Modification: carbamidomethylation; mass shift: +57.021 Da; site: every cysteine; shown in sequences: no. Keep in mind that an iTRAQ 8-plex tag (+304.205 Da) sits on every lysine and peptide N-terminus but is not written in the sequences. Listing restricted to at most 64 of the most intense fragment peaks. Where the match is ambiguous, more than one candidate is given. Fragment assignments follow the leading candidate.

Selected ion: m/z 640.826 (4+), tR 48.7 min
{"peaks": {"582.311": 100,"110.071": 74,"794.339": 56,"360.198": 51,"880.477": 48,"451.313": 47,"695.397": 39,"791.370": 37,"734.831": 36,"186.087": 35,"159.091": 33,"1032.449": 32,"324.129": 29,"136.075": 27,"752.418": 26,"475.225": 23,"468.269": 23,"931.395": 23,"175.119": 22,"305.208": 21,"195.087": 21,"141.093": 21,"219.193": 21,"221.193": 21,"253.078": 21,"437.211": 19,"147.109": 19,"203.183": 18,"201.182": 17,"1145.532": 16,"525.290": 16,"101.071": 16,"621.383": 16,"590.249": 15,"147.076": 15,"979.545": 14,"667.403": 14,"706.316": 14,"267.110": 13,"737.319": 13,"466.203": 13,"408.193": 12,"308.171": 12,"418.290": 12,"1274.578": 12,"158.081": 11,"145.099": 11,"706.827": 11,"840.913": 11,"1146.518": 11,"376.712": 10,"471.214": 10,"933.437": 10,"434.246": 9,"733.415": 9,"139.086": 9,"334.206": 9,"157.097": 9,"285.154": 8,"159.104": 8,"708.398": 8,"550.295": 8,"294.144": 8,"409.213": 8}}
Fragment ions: 101.07 = immonium Q, 110.07 = immonium H, 136.08 = immonium Y, 175.12 = y1, 186.09 = int(GQ), 195.09 = int(GH), 267.11 = int(HE), 285.15 = int(GQV), 308.17 = int(IGH), 324.13 = int(GHE), 360.20 = y3, 437.21 = int(IGHE), 466.20 = y8^2+, 468.27 = b1, 471.21 = y12^3+, 475.23 = y4, 525.29 = b2, 582.31 = b3, 590.25 = y5, 667.40 = a4, 695.40 = b4, 706.32 = y12^2+, 734.83 = y13^2+, 737.32 = y6, 752.42 = b5, 791.37 = y14^2+, 794.34 = y7, 840.91 = y15^2+, 880.48 = b6, 931.40 = y8, 933.44 = y17^2+, 979.55 = b7, 1032.45 = y9, 1145.53 = y10, 1274.58 = y11
Putative IDs:
1. YGGIGQVIGHEITHGFDDQGR [near certain]
Modified residues: only the fixed ones
Monoisotopic mass: 2559.2773 Da
Explained intensity: 68%
Cleavages seen: 19 of 20
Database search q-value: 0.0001
Taxon: Penaeus vannamei
Measured neutral mass: 2559.275 Da
Termini: one end was not made by the enzyme

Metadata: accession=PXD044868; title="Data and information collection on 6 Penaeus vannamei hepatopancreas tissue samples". Organism(s): Penaeus vannamei. Sample conditions: material: hepatopancreas; treatment: white spot syndrome virus infection; time: 12 h post infection. The proteins had been digested by trypsin. Mass spectrometer: Q Exactive HF.